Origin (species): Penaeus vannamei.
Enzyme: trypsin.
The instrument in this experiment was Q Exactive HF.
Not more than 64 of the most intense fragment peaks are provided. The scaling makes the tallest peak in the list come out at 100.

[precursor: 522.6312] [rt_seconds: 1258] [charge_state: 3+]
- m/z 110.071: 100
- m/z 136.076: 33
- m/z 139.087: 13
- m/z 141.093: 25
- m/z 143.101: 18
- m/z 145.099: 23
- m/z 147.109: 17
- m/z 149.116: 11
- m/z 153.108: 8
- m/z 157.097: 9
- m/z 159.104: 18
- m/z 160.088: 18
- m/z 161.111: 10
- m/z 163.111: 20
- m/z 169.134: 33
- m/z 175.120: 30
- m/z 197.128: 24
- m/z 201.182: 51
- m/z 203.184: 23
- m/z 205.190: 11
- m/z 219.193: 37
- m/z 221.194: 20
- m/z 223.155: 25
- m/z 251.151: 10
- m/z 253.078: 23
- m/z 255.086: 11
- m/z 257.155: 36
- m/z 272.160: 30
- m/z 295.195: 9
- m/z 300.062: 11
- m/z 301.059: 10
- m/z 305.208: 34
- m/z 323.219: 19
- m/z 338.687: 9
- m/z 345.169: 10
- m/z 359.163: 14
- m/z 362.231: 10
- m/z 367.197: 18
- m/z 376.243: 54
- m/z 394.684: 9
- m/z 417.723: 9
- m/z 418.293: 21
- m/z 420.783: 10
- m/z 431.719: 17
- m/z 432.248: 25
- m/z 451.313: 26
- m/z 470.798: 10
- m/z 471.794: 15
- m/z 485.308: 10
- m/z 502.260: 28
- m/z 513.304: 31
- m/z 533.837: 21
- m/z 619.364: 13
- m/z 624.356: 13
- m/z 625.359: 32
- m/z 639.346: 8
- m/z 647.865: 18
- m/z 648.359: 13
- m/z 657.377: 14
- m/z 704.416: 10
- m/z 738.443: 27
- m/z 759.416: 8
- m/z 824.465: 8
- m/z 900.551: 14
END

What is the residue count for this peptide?
The peptide has 9 residues.

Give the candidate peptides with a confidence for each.
(+304.21)-AHYGEK(+304.21)PVG
Certainty: strong, 95%
Runners-up: none close

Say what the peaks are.
immonium H at 110.071; b1 at 376.243; b2++ at 257.155; whole tag at 305.208; immonium Y at 136.076; b2 at 513.304; y3 at 272.160; b6++ at 647.865; b4++ at 367.197; b5++ at 431.719; internal-GEK(+304.21) at 619.364; a2 at 485.308; y2-H2O at 157.097; b3++ at 338.687; b6-NH3++ at 639.346

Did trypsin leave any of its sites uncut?
No.

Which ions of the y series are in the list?
y3.

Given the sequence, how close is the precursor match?
Calculated m/z: 522.6347; error: -6.7 ppm.